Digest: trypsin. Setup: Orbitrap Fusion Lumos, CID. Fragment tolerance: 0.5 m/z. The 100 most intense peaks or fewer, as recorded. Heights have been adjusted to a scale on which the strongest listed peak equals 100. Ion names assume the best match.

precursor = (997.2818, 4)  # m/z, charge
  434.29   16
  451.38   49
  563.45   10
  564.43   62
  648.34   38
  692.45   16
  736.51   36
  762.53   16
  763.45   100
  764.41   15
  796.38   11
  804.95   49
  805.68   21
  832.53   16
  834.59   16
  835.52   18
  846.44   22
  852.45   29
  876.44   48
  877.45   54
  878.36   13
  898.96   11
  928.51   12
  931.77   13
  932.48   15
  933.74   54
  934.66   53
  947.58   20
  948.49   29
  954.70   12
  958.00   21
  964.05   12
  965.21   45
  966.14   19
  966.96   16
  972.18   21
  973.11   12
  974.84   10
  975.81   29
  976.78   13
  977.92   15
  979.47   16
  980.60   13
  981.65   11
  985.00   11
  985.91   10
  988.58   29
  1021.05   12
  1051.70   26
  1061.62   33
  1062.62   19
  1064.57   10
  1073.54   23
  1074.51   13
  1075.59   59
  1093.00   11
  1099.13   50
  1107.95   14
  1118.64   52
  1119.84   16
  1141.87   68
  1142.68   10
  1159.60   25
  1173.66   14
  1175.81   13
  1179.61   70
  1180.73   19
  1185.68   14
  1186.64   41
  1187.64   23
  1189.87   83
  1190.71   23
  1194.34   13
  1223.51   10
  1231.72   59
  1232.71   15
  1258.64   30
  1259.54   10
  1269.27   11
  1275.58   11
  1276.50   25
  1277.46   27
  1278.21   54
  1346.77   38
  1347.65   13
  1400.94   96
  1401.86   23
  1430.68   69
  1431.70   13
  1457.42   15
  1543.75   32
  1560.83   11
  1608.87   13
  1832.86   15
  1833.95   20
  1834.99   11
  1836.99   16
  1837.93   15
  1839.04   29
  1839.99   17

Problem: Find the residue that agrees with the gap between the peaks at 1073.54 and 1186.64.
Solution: Gap of 113.10 observed, consistent with residue mass 113.08 for leucine or isoleucine (L/I).

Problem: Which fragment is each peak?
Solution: b1 at 434.29; y1 at 451.38; y2 at 564.43; y3 at 692.45; y4 at 763.45; y4 iso1 at 764.41; y13 2+ at 804.95; y5 at 834.59; b5 at 877.45; b5 iso1 at 878.36; y6 at 947.58; y22 3+ at 972.18; y14 2+ at 1021.05; y15 2+ at 1064.57; b7 at 1073.54; b7 iso1 at 1074.51; b25 3+ at 1075.59; b26 3+ or y16-H2O 2+ at 1099.13; b27 3+ at 1141.87; b28 3+ at 1179.61; b8 at 1186.64; b8 iso1 at 1187.64; b16 2+ at 1189.87; y18 2+ at 1223.51; y21 2+ at 1400.94; y22 2+ at 1457.42; y13 at 1608.87

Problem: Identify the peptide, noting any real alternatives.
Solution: {"[TMTpro]-EGEEQPVLPEETESSK[TMTpro]PGPSAHDLAAQLK[TMTpro]": "confident"}

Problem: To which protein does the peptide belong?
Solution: E3 ubiquitin-protein ligase UBR5 (UBR5, O95071), residues 2121 to 2149.

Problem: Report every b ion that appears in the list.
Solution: b1, b5, b7, b8, b16, b25, b27 and b28.

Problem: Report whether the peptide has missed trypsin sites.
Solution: None were missed.

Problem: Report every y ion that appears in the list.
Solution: y1, y2, y3, y4, y5, y6, y13, y14, y15, y18, y21 and y22.